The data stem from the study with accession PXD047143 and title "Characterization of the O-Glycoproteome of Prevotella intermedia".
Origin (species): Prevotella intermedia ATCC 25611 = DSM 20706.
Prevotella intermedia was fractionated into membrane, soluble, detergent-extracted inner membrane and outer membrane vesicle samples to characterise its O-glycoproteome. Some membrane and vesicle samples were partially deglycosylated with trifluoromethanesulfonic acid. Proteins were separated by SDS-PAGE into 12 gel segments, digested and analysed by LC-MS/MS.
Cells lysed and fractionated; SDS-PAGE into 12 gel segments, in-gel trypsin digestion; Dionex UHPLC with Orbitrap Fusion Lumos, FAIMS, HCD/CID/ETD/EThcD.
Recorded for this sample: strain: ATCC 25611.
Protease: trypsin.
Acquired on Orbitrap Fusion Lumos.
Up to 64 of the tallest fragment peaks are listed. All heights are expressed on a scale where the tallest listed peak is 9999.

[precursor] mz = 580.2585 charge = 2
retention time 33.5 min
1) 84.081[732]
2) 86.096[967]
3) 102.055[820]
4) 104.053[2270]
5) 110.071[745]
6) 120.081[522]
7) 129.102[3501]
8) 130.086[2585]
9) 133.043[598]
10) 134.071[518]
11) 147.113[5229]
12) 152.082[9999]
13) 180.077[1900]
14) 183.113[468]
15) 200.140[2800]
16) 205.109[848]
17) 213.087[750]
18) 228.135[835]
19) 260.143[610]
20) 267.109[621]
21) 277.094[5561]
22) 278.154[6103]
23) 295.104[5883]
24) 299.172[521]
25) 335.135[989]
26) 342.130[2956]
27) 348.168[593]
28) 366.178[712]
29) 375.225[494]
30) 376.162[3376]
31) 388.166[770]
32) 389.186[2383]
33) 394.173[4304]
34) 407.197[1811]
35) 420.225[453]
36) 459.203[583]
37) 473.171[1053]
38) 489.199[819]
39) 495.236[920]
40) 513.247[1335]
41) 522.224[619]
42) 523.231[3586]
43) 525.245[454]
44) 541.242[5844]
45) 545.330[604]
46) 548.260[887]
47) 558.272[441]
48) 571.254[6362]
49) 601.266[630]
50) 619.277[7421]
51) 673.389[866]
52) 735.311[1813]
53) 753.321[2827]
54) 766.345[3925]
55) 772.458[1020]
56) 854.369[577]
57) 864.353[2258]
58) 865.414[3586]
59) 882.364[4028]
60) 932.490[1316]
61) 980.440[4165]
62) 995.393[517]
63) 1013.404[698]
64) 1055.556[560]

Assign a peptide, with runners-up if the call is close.
1. [Acetyl]-HDVFPDEMK [90%]

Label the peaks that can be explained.
- y1+, 147.113
- y2+, 278.154
- y3+, 407.197
- y4+, 522.224
- y5+, 619.277
- y6+, 766.345
- y7+, 865.414
- y8+, 980.440
- b1+, 180.077
- b2+, 295.104
- b3+, 394.173
- b4+, 541.242
- b6+, 753.321
- b7+, 882.364
- b8+, 1013.404
- y1-H2O+, 129.102
- y1-NH3+, 130.086
- y2-H2O+, 260.143
- y3-H2O+, 389.186
- y5-H2O+, 601.266
- b2-H2O+, 277.094
- b3-H2O+, 376.162
- b4-H2O+, 523.231
- b6-H2O+, 735.311
- b7-H2O+, 864.353
- b8-H2O+, 995.393
- a1+, 152.082
- a2+, 267.109
- a3+, 366.178
- a4+, 513.247
- a7+, 854.369
- prec-H2O++, 571.254
- int(PD), 213.087
- int(PDE), 342.130
- int(PDEM), 473.171
- int(FPDE), 489.199
- Imm-K-NH3, 84.081
- Imm-E, 102.055
- Imm-M, 104.053
- Imm-H, 110.071
- Imm-F, 120.081

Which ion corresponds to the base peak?
The identity of the m/z 152.082 peak is a1+: the first residue (H), charge 1+, minus CO.